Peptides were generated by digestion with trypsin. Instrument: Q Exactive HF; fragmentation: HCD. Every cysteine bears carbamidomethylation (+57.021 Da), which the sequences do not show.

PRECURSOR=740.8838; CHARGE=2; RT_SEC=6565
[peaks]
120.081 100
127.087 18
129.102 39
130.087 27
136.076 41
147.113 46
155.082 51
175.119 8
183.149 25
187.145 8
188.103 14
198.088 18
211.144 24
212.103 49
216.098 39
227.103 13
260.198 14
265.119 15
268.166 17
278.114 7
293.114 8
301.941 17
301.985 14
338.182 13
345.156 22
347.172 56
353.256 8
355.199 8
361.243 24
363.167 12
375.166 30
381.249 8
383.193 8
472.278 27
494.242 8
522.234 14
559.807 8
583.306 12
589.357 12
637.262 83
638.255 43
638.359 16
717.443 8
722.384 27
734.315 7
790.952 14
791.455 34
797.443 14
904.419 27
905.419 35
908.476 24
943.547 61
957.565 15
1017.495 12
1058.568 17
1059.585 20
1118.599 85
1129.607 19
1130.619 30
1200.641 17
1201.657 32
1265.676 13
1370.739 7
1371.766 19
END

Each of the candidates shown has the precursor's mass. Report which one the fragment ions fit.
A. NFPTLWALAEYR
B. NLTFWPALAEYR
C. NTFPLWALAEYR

Choice C (NTFPLWALAEYR).

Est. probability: 99%
What each peak is: 120.081 F immonium, 1118.599 y9, 136.076 Y immonium, 216.098 b2, 722.384 y6, 908.476 y7, 345.156 b3-H2O, 198.088 b2-H2O, 188.103 a2, 338.182 y2, 1265.676 y10, 363.167 b3, 559.807 y9++, 175.119 y1